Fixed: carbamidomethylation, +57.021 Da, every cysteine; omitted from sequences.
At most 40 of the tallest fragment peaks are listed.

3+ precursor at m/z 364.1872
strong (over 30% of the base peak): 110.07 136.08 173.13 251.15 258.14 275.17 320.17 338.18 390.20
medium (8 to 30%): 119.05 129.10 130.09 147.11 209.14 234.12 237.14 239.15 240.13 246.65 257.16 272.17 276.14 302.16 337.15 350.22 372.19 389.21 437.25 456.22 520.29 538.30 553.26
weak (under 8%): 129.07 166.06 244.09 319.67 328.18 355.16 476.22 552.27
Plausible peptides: {"SLHVTYN(+0.98)QK": "very high, 99%"}
PTMs: deamidation on N7; Elemental formula: C48H75N13O16; Calculated mass: 1089.5455 Da; Intensity explained: 80%; Source protein: Polyprenol dehydrogenase (DHRSX, Q8N5I4); Measured neutral mass: 1089.540 Da; Residues the ladder does not order: S1-H3
Fragment assignments: immonium Y (136.08), y2-NH3 (258.14), b3 (338.18), immonium H (110.07), b3-H2O (320.17), a2 (173.13), y2 (275.17), int(LH) (251.15), y3 (390.20), y1-H2O (129.10), y2-H2O (257.16), int(HV) (237.14), b5-H2O (520.29), y1 (147.11), int(HV-CO) (209.14), b5 (538.30), b4 (437.25), y1-NH3 (130.09), int(LHV) (350.22), y3-H2O (372.19), y4 (553.26), int(N(+0.98)Q) (244.09)

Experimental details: Sample: Homo sapiens. The sample was digested using trypsin. Spectra were acquired by HCD fragmentation.